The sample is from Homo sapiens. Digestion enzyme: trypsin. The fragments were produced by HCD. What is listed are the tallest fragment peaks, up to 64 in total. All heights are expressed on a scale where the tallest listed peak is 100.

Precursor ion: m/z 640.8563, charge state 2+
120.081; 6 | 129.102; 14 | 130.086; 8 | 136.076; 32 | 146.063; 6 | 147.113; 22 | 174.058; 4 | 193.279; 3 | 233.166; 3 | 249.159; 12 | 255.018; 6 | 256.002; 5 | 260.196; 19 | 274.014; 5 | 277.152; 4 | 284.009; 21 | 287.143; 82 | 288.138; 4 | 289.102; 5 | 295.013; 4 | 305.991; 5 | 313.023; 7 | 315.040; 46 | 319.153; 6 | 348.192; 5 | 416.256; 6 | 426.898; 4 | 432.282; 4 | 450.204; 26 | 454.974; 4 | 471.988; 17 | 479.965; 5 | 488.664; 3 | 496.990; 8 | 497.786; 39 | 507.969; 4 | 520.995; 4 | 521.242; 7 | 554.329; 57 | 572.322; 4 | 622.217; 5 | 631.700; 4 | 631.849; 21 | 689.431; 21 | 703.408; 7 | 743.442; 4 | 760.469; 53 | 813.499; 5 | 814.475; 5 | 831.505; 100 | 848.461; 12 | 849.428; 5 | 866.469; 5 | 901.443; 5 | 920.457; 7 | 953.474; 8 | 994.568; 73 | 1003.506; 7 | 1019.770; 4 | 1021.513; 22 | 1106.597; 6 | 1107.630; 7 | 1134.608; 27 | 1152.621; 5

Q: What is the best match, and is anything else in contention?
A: (ac)-MLYAATRATLK
Match probability: 99%

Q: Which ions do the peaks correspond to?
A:
| m/z | ion |
|---|---|
| 831.51 | y8 |
| 287.14 | b2 |
| 994.57 | y9 |
| 554.33 | y10++ |
| 760.47 | y7 |
| 497.79 | y9++ |
| 136.08 | imm. Y |
| 450.20 | b3 |
| 147.11 | y1 |
| 1021.51 | b9 |
| 689.43 | y6 |
| 631.85 | precursor-H2O++ |
| 260.20 | y2 |
| 129.10 | y1-H2O |
| 249.16 | LY-CO internal |
| 130.09 | y1-NH3 |
| 920.46 | b8 |
| 1003.51 | b9-H2O |
| 521.24 | b4 |
| 416.26 | y8++ |
| 146.06 | a1 |
| 849.43 | b7 |
| 814.48 | y8-NH3 |
| 813.50 | y8-H2O |
| 348.19 | LYA internal |
| 277.15 | LY internal |
| 432.28 | y4 |
| 743.44 | y7-NH3 |
| 174.06 | b1 |

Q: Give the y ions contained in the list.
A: y1, y2, y4, y6, y7, y8, y9 and y10.